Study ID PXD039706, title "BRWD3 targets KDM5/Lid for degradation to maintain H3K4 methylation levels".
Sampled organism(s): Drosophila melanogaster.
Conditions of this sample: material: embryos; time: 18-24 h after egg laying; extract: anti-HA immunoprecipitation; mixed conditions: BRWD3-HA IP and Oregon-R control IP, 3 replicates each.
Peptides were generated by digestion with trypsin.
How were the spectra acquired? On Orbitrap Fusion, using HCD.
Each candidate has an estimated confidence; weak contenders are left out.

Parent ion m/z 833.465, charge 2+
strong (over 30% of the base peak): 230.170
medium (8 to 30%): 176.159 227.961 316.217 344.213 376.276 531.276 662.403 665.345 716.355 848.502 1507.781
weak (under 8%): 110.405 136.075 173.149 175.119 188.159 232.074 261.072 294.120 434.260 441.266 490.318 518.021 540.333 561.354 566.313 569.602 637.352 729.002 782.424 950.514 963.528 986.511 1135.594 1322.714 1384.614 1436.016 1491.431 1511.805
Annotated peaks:
y1 376.276
y2 490.318
y3 561.354
y4 662.403
y6 848.502
y7 963.528
y10 1322.714
b1 344.213
b2 441.266
b3 540.333
b7-H2O 986.511
a1 316.217
Y immonium 136.075
whole tag 230.170
Call: (+229.16)-NPVYDSVTANK(+229.16) [99%]
PTMs: a TMT 6/10/11-plex tag on the N-terminus and a TMT 6/10/11-plex tag on K11
Monoisotopic mass: 1664.9139 Da
Cleavages seen: 9 of 10
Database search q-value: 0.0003
Stretches of unproven order: S6-V7